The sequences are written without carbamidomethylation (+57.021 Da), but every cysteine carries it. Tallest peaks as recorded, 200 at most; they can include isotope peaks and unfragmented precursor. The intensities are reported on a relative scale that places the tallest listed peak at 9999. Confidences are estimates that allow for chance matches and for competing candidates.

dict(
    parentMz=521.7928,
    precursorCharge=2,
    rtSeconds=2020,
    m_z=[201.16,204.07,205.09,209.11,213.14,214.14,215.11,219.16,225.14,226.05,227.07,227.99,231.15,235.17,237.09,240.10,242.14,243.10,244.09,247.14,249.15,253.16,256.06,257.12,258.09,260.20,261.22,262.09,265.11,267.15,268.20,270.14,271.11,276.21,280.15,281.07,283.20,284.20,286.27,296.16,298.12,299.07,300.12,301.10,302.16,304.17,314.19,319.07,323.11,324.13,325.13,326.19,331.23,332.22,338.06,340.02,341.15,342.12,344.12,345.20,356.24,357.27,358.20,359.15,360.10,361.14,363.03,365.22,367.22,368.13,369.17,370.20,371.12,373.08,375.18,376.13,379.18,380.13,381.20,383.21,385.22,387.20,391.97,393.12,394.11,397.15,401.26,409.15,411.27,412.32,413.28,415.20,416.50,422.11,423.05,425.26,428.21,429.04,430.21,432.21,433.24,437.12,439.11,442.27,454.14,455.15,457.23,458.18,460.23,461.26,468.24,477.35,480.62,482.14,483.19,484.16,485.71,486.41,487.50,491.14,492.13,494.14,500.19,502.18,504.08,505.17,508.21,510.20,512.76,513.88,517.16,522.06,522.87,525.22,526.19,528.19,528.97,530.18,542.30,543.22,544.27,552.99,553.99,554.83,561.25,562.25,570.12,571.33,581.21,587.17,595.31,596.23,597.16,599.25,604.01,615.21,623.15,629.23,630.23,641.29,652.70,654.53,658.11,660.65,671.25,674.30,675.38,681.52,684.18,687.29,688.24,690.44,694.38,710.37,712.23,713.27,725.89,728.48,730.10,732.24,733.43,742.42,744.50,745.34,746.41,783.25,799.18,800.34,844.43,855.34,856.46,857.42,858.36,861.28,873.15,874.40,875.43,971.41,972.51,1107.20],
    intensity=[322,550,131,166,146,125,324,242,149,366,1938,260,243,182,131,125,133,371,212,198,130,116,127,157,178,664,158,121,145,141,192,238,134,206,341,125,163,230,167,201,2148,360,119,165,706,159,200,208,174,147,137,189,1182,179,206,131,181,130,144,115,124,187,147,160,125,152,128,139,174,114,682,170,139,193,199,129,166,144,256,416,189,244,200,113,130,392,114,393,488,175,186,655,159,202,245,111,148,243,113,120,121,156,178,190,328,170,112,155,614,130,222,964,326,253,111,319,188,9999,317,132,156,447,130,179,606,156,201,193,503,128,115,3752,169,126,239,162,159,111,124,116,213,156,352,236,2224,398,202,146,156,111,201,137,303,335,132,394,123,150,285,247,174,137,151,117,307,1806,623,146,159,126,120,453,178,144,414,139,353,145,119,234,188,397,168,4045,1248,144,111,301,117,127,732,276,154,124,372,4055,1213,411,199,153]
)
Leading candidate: APEAITEALK
Reliability: 0.99
Alternative assignments: none close
Molecular formula: C46H79N11O16; Precursor mass error: +0.4 ppm; Share of listed intensity explained: 47%; Protein: Cystathionine beta-lyase PatB (patB, Q08432); Location: 41-50; Species: Bacillus subtilis; Precursor neutral mass: 1041.571 Da; Order not shown by the fragments: L9-K10
Fragment annotation: 260.20 = y2; 331.23 = y3; 460.23 = y4; 561.25 = y5; 674.30 = y6; 745.34 = y7; 874.40 = y8; 971.41 = y9; 486.41 = y9++; 298.12 = b3; 369.17 = b4; 482.14 = b5; 712.23 = b7; 243.10 = y2-NH3; 544.27 = y5-NH3; 856.46 = y8-H2O; 477.35 = y9-H2O++; 280.15 = b3-H2O; 270.14 = a3; 370.20 = b4 M+1; 461.26 = y4 M+1; 483.19 = b5 M+1; 562.25 = y5 M+1; 675.38 = y6 M+1; 713.27 = b7 M+1; 746.41 = y7 M+1; 875.43 = y8 M+1; 972.51 = y9 M+1

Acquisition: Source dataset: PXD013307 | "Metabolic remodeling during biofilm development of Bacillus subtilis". Species sampled: Bacillus subtilis subsp. subtilis NCIB 3610 = ATCC 6051 = DSM 10. Digestion of the proteins employed trypsin. Fragmentation: HCD. Fragments were measured at unit resolution, so match them within 0.5 m/z.